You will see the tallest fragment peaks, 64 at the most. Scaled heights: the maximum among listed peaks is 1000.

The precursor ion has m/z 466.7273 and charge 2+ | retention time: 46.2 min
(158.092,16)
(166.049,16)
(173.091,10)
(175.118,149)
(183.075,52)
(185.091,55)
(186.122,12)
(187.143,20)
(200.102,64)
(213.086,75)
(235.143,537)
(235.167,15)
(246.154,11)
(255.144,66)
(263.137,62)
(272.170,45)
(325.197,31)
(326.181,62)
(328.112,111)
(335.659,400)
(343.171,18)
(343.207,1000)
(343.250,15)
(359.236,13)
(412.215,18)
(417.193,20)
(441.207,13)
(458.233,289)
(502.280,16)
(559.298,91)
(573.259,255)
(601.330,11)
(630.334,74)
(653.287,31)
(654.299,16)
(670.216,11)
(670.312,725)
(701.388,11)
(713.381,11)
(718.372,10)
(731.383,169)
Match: VYPDDPAR
Chance of being right: 0.99
Mods: none
Formula: C41H61N11O14
Precursor mass error: +0.1 ppm
Intensity explained: 83%
Protein: coenzyme-B sulfoethylthiotransferase (MMALV_04000, M9SBG6)
Position in protein: 298-305
Precursor neutral mass: 931.440 Da
Order not shown by the fragments: none
Fragment ions:
- 158.092: y1-NH3
- 175.118: y1
- 185.091: int PD-CO
- 213.086: int PD
- 235.143: a2
- 246.154: y2
- 263.137: b2
- 325.197: y3-H2O
- 326.181: y3-NH3
- 328.112: int PDD
- 335.659: y6++
- 343.207: y3
- 417.193: y7++
- 441.207: y4-NH3
- 458.233: y4
- 573.259: y5
- 653.287: y6-NH3
- 670.312: y6

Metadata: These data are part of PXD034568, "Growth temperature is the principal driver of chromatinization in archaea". Experimental condition: organism: Methanomassiliicoccus luminyensis; strain: DSM 25720; material: cells; extract: whole cell extract; time: 10 days growth. Enzyme used for proteolysis: trypsin. Instrument: Q Exactive; fragmentation: HCD.